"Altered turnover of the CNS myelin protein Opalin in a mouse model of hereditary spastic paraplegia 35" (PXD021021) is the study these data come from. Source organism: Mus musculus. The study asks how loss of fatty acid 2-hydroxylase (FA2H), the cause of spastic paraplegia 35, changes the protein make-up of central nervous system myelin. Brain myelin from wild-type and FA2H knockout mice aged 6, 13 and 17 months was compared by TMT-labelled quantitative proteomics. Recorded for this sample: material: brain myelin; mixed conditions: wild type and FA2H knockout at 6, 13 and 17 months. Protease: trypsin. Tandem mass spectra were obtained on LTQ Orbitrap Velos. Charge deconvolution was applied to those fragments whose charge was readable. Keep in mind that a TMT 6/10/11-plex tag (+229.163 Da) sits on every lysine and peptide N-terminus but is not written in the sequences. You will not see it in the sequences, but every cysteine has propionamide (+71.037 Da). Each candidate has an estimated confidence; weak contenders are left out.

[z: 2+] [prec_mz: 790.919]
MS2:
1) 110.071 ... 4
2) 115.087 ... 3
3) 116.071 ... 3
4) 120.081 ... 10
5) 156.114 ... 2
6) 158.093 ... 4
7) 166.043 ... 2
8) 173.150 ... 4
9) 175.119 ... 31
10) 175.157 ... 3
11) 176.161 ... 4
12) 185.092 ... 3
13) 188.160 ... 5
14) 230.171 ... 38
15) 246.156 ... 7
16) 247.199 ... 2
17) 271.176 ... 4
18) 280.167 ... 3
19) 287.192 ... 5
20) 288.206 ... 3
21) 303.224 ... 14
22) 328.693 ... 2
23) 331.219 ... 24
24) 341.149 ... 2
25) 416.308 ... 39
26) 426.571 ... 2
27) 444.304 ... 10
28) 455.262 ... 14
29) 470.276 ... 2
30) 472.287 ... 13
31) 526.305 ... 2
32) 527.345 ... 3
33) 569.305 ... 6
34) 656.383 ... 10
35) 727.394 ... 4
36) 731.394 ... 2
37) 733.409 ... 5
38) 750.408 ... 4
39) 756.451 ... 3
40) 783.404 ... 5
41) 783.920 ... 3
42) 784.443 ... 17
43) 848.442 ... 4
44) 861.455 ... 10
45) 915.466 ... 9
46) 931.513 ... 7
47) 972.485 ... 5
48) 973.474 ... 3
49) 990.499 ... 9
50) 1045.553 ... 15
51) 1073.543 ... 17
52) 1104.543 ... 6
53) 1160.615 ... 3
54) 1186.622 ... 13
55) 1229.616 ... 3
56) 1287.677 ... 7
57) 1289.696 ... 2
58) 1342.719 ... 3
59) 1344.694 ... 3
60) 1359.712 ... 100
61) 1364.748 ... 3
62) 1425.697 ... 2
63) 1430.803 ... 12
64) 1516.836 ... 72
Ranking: {"TIM[+15.9949]EQFNPSLR": "99%"}
Modified residues: oxidation on M3
Elemental formula: C66[13C]4H114N17[15N]O21S
Share of listed intensity explained: 52%
Bond coverage: 8 of 10
Neutral mass: 1579.823 Da
Identified fragments: a2 at 416.31; intact tag at 230.17; y1 at 175.12; b1 at 331.22; b5-CH4SO at 784.44; y9-CH4SO at 1073.54; b7-CH4SO at 1045.55; a1 at 303.22; y4-NH3 at 455.26; y10-CH4SO at 1186.62; y4 at 472.29; b2 at 444.30; imm(F) at 120.08; b4-CH4SO at 656.38; y7 at 861.46; y8 at 990.50; b6-CH4SO at 931.51; y5-NH3 at 569.31; y6 at 733.41; y8-H2O at 972.49; y1-NH3 at 158.09; y2-NH3 at 271.18; b5 at 848.44; y8-NH3 at 973.47; y2 at 288.21; b10-CH4SO at 1342.72